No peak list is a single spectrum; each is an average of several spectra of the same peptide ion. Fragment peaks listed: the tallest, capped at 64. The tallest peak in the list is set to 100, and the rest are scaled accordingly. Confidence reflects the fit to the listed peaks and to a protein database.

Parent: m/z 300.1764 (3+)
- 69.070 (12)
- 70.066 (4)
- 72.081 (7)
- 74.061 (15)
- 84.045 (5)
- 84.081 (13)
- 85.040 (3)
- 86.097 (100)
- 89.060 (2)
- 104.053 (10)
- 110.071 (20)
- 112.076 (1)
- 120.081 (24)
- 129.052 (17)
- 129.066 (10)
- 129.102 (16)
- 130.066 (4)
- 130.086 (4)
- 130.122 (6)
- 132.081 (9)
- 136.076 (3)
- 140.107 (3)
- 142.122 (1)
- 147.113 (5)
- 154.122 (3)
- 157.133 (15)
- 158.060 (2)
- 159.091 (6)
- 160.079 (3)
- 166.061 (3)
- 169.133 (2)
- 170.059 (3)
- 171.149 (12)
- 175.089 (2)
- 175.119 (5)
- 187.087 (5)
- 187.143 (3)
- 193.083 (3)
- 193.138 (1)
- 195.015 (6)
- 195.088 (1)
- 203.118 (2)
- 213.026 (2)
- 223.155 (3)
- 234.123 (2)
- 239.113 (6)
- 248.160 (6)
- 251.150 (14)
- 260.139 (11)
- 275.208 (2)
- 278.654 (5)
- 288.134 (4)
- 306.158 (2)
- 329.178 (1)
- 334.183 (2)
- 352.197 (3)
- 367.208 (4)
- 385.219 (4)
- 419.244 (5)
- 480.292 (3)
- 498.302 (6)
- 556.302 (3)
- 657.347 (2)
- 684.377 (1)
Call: ITWLHTK
Assignment confidence: 0.99
Calculated monoisotopic mass: 897.5072 Da | Backbone bonds with an ion: 5 of 6 | Protein: CD48 antigen (Cd48, P18181) | Protein positions: 54-60 | Species: Mus musculus
Explained peaks: 147.113 is y1+ | 74.061 is y1++ | 248.160 is y2+ | 385.219 is y3+ | 498.302 is y4+ | 684.377 is y5+ | 129.102 is y1-H2O+ | 130.086 is y1-NH3+ | 367.208 is y3-H2O+ | 480.292 is y4-H2O+ | 334.183 is y5-NH3++ | 187.143 is a2+ | 352.197 is int. LHT | 84.081 is imm. K-NH3 | 86.097 is imm. L/I | 110.071 is imm. H | 159.091 is imm. W

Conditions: Species of origin: Mus musculus. Method used for fragmentation: HCD.